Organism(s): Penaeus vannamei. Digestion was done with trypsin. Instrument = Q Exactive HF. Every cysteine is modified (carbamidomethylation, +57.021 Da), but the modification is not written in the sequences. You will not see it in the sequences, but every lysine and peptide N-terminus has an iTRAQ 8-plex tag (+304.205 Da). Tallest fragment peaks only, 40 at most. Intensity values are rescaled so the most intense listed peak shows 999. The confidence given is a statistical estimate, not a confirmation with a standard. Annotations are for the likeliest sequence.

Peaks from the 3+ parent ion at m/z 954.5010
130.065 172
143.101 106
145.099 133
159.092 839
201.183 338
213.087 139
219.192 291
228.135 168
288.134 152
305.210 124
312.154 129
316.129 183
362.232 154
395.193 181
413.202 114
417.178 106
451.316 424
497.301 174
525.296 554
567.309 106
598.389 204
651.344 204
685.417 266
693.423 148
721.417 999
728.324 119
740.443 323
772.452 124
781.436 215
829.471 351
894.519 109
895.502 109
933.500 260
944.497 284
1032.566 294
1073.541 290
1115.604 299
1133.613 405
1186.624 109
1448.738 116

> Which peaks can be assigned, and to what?
451.316	y1
598.389	y2
685.417	y3
772.452	y4
829.471	y5
944.497	y6
1073.541	y7
1186.624	y8
362.232	b1
525.296	b2
721.417	b4
933.500	b6
1032.566	b7
1133.613	b8
1448.738	b10
1115.604	b8-H2O
497.301	a2
693.423	a4
213.087	int PD
228.135	int LN
288.134	int TW
312.154	int VPD
316.129	int WE
413.202	int PDVT
417.178	int TWE
728.324	int PDVTWE
159.092	imm W
305.210	intact tag

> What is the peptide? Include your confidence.
GYPVPDVTWELNLEDGSSFK, probability 99%